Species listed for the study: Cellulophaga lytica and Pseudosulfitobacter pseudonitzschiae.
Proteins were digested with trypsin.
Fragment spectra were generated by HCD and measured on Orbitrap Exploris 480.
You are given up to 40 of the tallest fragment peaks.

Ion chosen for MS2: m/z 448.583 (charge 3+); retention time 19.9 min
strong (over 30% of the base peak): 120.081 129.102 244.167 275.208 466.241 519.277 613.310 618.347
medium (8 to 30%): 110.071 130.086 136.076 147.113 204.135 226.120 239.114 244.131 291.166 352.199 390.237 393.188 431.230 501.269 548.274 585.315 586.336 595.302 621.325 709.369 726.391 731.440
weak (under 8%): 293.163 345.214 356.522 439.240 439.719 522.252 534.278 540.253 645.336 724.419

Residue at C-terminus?
K, lysine.

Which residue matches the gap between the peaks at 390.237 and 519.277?
The step is 129.040; glutamate (E) has residue mass 129.043 and matches it.

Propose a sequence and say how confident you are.
THINFLVEDKK, 99%

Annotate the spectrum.
y1 +K at 147.113, y2 +K at 275.208, y3 +D at 390.237, y4 +E at 519.277, y5 +V at 618.347, b2 +TH at 239.114, b3 +I at 352.199, b4 +N at 466.241, b5 +F at 613.310, b6 +L at 726.391, y1-18 at 129.102, y1-17 at 130.086, y4-18 at 501.269, b5-18 at 595.302, b6-17 at 709.369, a5 at 585.315, internal DK at 244.131, immonium H at 110.071, immonium F at 120.081

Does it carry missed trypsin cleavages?
The sequence shows 1: after K10.

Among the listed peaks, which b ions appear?
b2, b3, b4, b5 and b6.

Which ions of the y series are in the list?
y1, y2, y3, y4 and y5.